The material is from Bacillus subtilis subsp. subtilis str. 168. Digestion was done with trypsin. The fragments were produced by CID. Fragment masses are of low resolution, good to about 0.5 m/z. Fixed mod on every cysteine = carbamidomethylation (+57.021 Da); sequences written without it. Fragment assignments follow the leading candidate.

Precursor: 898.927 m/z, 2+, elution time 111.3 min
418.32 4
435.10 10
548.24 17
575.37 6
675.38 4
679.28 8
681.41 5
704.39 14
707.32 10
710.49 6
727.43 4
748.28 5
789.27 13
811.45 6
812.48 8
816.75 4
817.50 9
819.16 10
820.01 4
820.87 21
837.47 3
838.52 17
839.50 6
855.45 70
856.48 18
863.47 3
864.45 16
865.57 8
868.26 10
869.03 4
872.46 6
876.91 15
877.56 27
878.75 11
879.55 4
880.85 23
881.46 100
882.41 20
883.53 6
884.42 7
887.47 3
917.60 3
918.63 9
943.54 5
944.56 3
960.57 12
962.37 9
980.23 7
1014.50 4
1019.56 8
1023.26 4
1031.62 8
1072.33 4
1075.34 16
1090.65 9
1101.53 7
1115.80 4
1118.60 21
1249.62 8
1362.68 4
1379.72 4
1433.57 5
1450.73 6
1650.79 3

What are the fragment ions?
575.37 -> y5 | 704.39 -> y6 +E | 817.50 -> y7 +L | 918.63 -> y8 +T | 1019.56 -> y9 +T | 1090.65 -> y10 +A | 820.87 -> y14^2+ | 707.32 -> b5 | 1650.79 -> b14 | 962.37 -> b8-H2O | 679.28 -> a5

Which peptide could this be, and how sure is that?
[Carbamyl]-LCFNEATTLENSNLK (0.90)

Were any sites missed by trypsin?
No site was missed.